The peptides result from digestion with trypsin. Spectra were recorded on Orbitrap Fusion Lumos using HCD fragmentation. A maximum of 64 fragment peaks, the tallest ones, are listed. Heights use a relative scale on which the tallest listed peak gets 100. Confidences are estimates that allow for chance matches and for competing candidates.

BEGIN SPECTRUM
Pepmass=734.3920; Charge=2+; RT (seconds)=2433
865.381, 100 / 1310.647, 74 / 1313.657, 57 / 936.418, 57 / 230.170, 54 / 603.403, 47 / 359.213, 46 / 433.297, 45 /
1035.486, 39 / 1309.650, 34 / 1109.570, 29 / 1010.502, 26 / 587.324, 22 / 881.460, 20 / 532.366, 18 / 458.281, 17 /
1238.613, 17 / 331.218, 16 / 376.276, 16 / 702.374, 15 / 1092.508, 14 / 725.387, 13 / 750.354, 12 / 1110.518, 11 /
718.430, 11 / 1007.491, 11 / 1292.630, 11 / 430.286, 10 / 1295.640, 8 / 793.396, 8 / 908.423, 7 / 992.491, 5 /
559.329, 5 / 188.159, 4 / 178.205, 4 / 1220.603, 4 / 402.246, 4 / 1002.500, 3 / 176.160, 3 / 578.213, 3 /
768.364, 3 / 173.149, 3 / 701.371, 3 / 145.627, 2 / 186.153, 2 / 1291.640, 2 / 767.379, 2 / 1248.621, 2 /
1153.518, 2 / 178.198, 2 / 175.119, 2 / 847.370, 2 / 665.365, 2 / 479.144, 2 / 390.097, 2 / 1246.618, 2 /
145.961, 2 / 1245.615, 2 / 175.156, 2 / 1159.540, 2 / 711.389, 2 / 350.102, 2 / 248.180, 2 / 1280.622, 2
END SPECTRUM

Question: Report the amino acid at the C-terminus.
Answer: Lysine, symbol K.

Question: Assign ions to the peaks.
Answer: 376.276 (y1 +K(tmt)); 433.297 (y2 +G); 532.366 (y3 +V); 603.403 (y4 +A); 718.430 (y5 +D); 881.460 (y6 +M(diox)); 1010.502 (y7 +E); 1109.570 (y8 +V); 359.213 (b1 +(tmt)-E); 458.281 (b2 +V); 587.324 (b3 +E); 750.354 (b4 +M(diox)); 865.381 (b5 +D); 936.418 (b6 +A); 1035.486 (b7 +V); 1092.508 (b8 +G); 992.491 (y7-H2O); 847.370 (b5-H2O); 331.218 (a1); 430.286 (a2); 559.329 (a3); 908.423 (a6); 1007.491 (a7); 725.387 (precursor-H2O^2+); 350.102 (int M(diox)DA); 479.144 (int EM(diox)DA); 230.170 (tag ion)

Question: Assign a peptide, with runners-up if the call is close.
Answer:
#1 (tmt)-EVEM(diox)DAVGK(tmt) [90%]

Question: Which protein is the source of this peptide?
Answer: Carbamoyl-phosphate synthase [ammonia], mitochondrial (Cps1, Q8C196), residues 1175 to 1183.

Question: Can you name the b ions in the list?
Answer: b1, b2, b3, b4, b5, b6, b7 and b8.